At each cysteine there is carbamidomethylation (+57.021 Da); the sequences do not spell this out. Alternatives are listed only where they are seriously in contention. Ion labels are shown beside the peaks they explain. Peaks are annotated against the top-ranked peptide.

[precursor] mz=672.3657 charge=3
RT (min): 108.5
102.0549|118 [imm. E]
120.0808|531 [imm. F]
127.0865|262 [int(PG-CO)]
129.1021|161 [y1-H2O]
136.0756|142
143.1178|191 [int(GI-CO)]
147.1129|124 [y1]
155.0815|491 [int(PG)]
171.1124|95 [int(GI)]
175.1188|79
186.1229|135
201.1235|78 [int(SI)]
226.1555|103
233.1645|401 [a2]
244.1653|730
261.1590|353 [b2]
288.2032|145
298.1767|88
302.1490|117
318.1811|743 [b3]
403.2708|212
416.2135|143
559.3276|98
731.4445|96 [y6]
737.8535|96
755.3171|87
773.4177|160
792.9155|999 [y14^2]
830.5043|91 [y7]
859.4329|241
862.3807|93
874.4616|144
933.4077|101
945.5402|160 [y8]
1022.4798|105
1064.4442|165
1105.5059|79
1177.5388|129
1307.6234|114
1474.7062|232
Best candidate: IFGIPGEENLDVVESIRK, high
Elemental formula: C90H147N23O29
Theoretical neutral mass: 2014.0735 Da
Cleavages seen: 7 of 17
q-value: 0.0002
Precursor neutral mass: 2014.075 Da

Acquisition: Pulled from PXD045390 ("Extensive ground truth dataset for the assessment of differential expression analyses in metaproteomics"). Proteolysis was carried out with trypsin. Instrument = Orbitrap Exploris 480; fragmentation = HCD.